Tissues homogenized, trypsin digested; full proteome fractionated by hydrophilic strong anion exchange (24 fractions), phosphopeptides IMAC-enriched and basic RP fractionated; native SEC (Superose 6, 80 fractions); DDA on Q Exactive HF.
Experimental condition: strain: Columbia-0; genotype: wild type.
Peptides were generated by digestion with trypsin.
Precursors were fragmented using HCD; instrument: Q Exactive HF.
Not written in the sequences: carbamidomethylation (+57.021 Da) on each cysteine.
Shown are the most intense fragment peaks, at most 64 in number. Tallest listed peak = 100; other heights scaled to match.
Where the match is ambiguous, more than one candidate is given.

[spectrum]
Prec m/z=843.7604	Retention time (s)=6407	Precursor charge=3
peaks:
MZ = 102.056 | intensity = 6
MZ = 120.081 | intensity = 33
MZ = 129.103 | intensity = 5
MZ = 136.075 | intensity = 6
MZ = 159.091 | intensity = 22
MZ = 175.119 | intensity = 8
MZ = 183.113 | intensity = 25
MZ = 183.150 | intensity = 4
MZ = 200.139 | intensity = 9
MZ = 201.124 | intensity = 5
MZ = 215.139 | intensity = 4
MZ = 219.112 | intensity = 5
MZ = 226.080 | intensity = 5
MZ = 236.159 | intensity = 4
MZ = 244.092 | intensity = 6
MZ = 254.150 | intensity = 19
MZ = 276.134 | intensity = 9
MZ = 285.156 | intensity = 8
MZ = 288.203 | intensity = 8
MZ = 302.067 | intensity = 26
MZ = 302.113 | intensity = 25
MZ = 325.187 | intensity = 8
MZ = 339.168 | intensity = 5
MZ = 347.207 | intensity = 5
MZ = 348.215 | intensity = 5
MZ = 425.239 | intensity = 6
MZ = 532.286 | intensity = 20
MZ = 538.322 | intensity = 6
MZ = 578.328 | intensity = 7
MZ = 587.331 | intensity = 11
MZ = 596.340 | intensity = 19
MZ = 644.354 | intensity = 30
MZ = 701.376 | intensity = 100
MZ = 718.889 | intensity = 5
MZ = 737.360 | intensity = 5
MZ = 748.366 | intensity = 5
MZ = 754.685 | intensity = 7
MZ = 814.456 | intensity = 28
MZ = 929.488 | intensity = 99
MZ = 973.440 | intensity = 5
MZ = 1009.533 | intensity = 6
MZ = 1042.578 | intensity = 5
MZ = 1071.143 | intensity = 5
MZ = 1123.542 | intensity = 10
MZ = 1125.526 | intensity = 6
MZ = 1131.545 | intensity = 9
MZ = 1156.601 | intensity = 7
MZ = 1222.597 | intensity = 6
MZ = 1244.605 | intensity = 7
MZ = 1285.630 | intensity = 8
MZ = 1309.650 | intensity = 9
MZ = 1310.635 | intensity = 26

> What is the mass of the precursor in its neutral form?
It comes to 2528.259 Da, via (m/z − 1.00728) × 3.

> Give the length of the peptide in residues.
Residue count: 25.

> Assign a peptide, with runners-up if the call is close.
VTAPGGISFEDGIENIDIGGPAMIR 0.99

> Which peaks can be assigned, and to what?
y7	701.376
y9	929.488
imm(F)	120.081
y6	644.354
y8	814.456
b2-18	183.113
b3-18	254.150
b7	596.340
y5	587.331
b12	1131.545
PGGI internal	325.187
y1	175.119
y2	288.203
y11	1156.601
b7-18	578.328
b13	1244.605
imm(E)	102.056
EN internal	244.092
b2	201.124
y10	1042.578
EN-18 internal	226.080

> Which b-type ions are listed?
b2, b7, b12 and b13.